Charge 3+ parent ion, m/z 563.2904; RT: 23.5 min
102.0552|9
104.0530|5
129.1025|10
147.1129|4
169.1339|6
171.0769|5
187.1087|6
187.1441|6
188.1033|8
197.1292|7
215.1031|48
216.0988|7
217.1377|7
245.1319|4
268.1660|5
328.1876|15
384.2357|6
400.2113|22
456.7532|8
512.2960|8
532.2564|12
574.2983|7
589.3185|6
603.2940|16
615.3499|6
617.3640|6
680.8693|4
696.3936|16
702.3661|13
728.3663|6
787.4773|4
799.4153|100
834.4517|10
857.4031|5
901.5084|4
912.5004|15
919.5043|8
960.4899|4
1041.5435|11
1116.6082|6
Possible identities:
* RGVAQSEEEIEEIAK - high, 90%
Modified residues: none; Elemental formula: C70H118N20O28; Monoisotopic mass: 1686.8424 Da; Mass error: +4.1 ppm; Share of listed intensity explained: 13%; Source protein: Arginine--tRNA ligase (argS, Q6LYG5); Protein positions: 399-413; Organism: Methanococcus maripaludis; Observed mass: 1686.849 Da
Interpreted peaks:
| m/z | ion |
|---|---|
| 102.0552 | E immonium |
| 129.1025 | y1-H2O |
| 147.1129 | y1 |
| 384.2357 | b4 |
| 512.2960 | b5 |
| 589.3185 | y5 |
| 728.3663 | b7 |
| 857.4031 | b8 |
| 960.4899 | y8 |

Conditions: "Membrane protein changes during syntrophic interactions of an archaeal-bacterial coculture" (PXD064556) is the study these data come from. Species in the dataset: Nitratidesulfovibrio vulgaris str. Hildenborough and Methanococcus maripaludis S2. Conditions of this sample: treatment: monoculture; material: whole cells; medium: CCMA medium, anaerobic, 37 °C; time: stationary phase. Protease used: trypsin. Recorded with HCD fragmentation (instrument: Orbitrap Exploris 480).